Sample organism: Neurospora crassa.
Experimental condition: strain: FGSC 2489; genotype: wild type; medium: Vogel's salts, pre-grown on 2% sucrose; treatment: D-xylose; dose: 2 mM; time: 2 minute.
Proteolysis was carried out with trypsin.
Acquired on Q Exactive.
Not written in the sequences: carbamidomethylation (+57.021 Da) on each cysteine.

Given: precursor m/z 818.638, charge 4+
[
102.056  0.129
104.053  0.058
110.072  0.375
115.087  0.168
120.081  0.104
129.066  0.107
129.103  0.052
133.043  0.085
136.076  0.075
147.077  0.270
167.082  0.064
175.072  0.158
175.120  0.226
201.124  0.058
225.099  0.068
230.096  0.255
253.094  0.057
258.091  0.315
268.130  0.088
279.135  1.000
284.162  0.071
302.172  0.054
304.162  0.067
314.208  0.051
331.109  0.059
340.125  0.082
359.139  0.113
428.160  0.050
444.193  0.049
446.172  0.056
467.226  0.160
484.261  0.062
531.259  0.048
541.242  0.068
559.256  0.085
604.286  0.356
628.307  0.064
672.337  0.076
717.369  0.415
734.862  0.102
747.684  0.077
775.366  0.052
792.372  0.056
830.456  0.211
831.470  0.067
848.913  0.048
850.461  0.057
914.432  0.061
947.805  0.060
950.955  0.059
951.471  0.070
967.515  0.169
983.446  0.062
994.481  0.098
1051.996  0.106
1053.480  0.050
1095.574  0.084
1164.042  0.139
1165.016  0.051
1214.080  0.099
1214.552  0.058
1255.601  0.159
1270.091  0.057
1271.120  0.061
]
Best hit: SSPCTSIIVSHDSGFLDNVCQHIIHYER (confidence 99%)
Explained intensity: 66%
From protein: Elongation factor 3 (NCU07922, Q7S9Z6)
Protein's organism: Neurospora crassa
Order not fixed by the main ion series: P3-V9, S10-H11, G14-F15, N18-V19
Marked peaks:
[
102.056  0.129 "E immonium"
104.053  0.058 "none"
110.072  0.375 "H immonium"
115.087  0.168 "none"
120.081  0.104 "F immonium"
129.066  0.107 "none"
129.103  0.052 "none"
133.043  0.085 "C(cam) immonium"
136.076  0.075 "Y immonium"
147.077  0.270 "a(2)"
167.082  0.064 "none"
175.072  0.158 "b(2)"
175.120  0.226 "y(1)"
201.124  0.058 "int. SI"
225.099  0.068 "int. SH"
230.096  0.255 "int. PC-CO"
253.094  0.057 "int. HD"
258.091  0.315 "int. PC"
268.130  0.088 "none"
279.135  1.000 "none"
284.162  0.071 "int. TSI-H2O"
302.172  0.054 "int. TSI"
304.162  0.067 "y(2)"
314.208  0.051 "int. SII"
331.109  0.059 "none"
340.125  0.082 "int. SHD"
359.139  0.113 "int. PCT"
428.160  0.050 "none"
444.193  0.049 "none"
446.172  0.056 "int. SPCT"
467.226  0.160 "y(3)"
484.261  0.062 "y(7)^2"
531.259  0.048 "none"
541.242  0.068 "none"
559.256  0.085 "int. PCTSI"
604.286  0.356 "y(4)"
628.307  0.064 "y(9)^2"
672.337  0.076 "int. PCTSII"
717.369  0.415 "y(5)"
734.862  0.102 "y(11)^2"
747.684  0.077 "none"
775.366  0.052 "none"
792.372  0.056 "y(12)^2"
830.456  0.211 "y(6)"
831.470  0.067 "none"
848.913  0.048 "y(13)^2"
850.461  0.057 "none"
914.432  0.061 "none"
947.805  0.060 "none"
950.955  0.059 "y(15)^2"
951.471  0.070 "none"
967.515  0.169 "y(7)"
983.446  0.062 "none"
994.481  0.098 "y(16)^2"
1051.996  0.106 "y(17)^2"
1053.480  0.050 "none"
1095.574  0.084 "y(8)"
1164.042  0.139 "y(19)^2"
1165.016  0.051 "none"
1214.080  0.099 "none"
1214.552  0.058 "none"
1255.601  0.159 "y(9)"
1270.091  0.057 "none"
1271.120  0.061 "none"
]